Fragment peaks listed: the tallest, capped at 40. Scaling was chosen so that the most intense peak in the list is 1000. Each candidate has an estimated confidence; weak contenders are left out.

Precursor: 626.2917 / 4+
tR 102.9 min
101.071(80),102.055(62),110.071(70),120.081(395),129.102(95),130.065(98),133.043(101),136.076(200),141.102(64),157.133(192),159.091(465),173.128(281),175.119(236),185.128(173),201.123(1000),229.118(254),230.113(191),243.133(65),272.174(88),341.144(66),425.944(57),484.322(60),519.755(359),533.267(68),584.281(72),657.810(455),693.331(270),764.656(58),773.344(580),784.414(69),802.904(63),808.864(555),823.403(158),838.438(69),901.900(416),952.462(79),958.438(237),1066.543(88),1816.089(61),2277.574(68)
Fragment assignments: 101.071 [immonium Q], 102.055 [immonium E], 110.071 [immonium H], 120.081 [immonium F], 133.043 [immonium C(cam)], 159.091 [immonium W], 175.119 [y1], 201.123 [a2], 229.118 [b2], 230.113 [internal TQ], 243.133 [internal LE], 519.755 [y9^2+], 584.281 [y10^2+], 657.810 [y11^2+], 693.331 [y12^2+], 773.344 [y13^2+], 808.864 [y14^2+], 901.900 [y15^2+], 958.438 [y16^2+]
Assignment: DLETQLWAC(cam)AFEPAREEGHSR
Confidence: 0.99
Modifications: carbamidomethylation on C9; Theoretical neutral mass: 2501.1394 Da; Explained intensity: 73%; Cleavages seen: 10 of 20; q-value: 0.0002; Neutral mass: 2501.138 Da; Order not shown by the fragments: D1-L2, E3-Q5, P13-S20

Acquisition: The biological source of the sample is Mus musculus. Recorded for this sample: strain: E14 embryonic stem cells; material: nuclear extract; genotype: endogenous N-terminal FLAG-HA-tagged Kat6b; treatment: FLAG affinity purification, bait KAT6B; extract: anti-FLAG pull-down eluate, in-gel trypsin digest. The peptides come from proteins digested with trypsin. Mass spectrometer: Orbitrap Fusion Lumos. Fragmentation method: HCD.